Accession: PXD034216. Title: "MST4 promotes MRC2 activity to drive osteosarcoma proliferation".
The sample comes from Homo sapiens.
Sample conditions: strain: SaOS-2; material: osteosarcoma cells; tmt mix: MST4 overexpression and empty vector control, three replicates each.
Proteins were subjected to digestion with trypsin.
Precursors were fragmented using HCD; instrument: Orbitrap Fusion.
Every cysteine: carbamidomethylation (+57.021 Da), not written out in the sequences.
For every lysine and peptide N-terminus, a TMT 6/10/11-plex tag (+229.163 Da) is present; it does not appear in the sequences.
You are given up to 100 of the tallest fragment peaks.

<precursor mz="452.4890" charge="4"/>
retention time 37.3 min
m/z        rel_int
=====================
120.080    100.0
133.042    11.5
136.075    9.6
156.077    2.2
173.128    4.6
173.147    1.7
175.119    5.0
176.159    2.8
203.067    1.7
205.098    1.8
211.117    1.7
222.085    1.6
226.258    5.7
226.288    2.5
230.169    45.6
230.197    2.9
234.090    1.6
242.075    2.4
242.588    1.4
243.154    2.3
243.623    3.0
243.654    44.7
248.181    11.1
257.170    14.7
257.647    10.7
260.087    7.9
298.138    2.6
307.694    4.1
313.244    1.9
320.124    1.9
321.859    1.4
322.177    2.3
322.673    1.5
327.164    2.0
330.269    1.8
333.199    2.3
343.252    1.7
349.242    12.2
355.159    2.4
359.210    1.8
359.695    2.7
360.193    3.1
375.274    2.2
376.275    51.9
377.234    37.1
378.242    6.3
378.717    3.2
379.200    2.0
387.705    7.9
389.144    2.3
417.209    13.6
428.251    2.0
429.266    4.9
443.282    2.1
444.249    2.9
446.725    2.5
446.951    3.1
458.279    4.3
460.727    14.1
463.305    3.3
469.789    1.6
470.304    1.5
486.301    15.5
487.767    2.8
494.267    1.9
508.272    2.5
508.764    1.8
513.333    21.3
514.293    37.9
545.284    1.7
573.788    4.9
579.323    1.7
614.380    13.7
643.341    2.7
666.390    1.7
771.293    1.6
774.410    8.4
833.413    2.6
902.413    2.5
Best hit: FHFGDSLCTHK, near certain
Molecular formula: C76[13C]8H125N19[15N]2O21S
Monoisotopic mass: 1805.9289 Da
From protein: Mitochondrial-processing peptidase subunit beta (PMPCB, O75439)
Location: 258-268
Organism: Homo sapiens
Labelled peaks: 120.080 = imm. F | 133.042 = imm. C(cam) | 203.067 = internal DS | 205.098 = internal FG | 230.169 = intact tag | 242.075 = internal GDS-H2O | 257.170 = y2++ | 257.647 = b2++ | 260.087 = internal GDS | 307.694 = y3++ | 320.124 = internal FGD | 322.177 = b3-H2O++ | 349.242 = a1 | 359.695 = b4++ | 376.275 = y1 | 377.234 = b1 | 379.200 = y4-NH3++ | 387.705 = y4++ | 417.209 = b5++ | 444.249 = y5++ | 460.727 = b6++ | 486.301 = a2 | 487.767 = y6++ | 513.333 = y2 | 514.293 = b2 | 545.284 = y7++ | 573.788 = y8++ | 614.380 = y3 | 774.410 = y4 | 833.413 = b5